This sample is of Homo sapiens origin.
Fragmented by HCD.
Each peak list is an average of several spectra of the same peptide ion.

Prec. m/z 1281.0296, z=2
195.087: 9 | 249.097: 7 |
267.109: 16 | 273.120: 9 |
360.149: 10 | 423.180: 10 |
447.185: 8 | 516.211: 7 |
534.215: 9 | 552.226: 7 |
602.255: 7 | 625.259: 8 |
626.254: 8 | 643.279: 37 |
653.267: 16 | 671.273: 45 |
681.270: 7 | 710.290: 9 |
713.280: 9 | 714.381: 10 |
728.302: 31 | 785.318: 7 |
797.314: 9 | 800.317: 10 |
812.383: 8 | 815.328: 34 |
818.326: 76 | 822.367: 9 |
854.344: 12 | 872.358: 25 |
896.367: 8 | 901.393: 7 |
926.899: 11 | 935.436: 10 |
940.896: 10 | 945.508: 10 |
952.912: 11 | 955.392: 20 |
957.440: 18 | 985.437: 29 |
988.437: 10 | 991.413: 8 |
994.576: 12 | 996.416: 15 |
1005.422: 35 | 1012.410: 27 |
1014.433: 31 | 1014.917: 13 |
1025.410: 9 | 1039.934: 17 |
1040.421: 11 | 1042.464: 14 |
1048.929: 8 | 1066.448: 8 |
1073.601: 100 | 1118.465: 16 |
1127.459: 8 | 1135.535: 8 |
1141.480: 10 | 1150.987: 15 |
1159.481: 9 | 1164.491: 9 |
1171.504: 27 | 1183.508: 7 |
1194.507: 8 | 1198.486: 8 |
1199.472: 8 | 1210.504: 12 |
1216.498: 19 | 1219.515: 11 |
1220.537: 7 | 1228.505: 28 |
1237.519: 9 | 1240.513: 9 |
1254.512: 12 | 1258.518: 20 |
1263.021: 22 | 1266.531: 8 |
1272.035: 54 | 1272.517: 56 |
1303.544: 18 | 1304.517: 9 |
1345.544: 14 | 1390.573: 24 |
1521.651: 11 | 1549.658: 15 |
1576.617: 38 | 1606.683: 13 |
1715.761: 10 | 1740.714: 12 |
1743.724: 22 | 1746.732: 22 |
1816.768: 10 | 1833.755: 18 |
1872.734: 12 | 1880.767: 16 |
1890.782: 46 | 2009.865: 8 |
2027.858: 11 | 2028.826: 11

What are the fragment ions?
195.087 -> internal-HG, 249.097 -> internal-HE-H2O, 267.109 -> internal-HE, 273.120 -> y3-H2O, 360.149 -> y4-H2O, 447.185 -> y5-H2O, 516.211 -> b6-H2O, 534.215 -> b6, 552.226 -> y6, 643.279 -> y13-H2O²⁺, 653.267 -> b7-H2O, 671.273 -> b7, 681.270 -> y7, 710.290 -> b8-H2O, 728.302 -> b8, 797.314 -> b9-H2O, 800.317 -> y8-H2O, 815.328 -> b9, 818.326 -> y8, 854.344 -> b10-H2O, 872.358 -> b10, 940.896 -> b20²⁺, 955.392 -> y9, 957.440 -> a11, 985.437 -> b11, 996.416 -> b21-H2O²⁺, 1005.422 -> b21²⁺, 1012.410 -> y10, 1014.433 -> y21²⁺, 1025.410 -> b12-NH3, 1039.934 -> b22-H2O²⁺, 1040.421 -> b22-NH3²⁺, 1042.464 -> b12, 1048.929 -> b22²⁺, 1127.459 -> b24-NH3²⁺, 1141.480 -> y11-H2O, 1159.481 -> y11, 1164.491 -> b25²⁺, 1171.504 -> b13, 1198.486 -> y12-H2O, 1199.472 -> y12-NH3, 1216.498 -> y12, 1219.515 -> b26-H2O²⁺, 1228.505 -> b26²⁺, 1237.519 -> y26²⁺, 1240.513 -> b14-H2O, 1258.518 -> b14, 1272.035 -> parent-H2O²⁺, 1272.517 -> parent-NH3²⁺, 1303.544 -> y13, 1345.544 -> b15, 1390.573 -> y14, 1521.651 -> a17, 1549.658 -> b17, 1576.617 -> y16, 1606.683 -> b18, 1715.761 -> a19, 1743.724 -> b19, 1746.732 -> y18, 1816.768 -> y19-NH3, 1833.755 -> y19, 1872.734 -> y20-H2O, 1880.767 -> b20, 1890.782 -> y20, 2009.865 -> b21, 2027.858 -> y21

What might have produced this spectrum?
SSSSGQHGSGLGESSGFGHHESSSGQS - 0.99

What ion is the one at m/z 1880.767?
m/z 1880.767 is assigned as b20, that is, the first 20 residues (SSSSGQHGSGLGESSGFGHH), charge 1+.

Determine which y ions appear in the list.
y6, y7, y8, y9, y10, y11, y12, y13, y14, y16, y18, y19, y20, y21 and y26.

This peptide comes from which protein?
Hornerin (HRNR, Q86YZ3), residues 1151 to 1177.

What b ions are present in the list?
b6, b7, b8, b9, b10, b11, b12, b13, b14, b15, b17, b18, b19, b20, b21, b22, b25 and b26.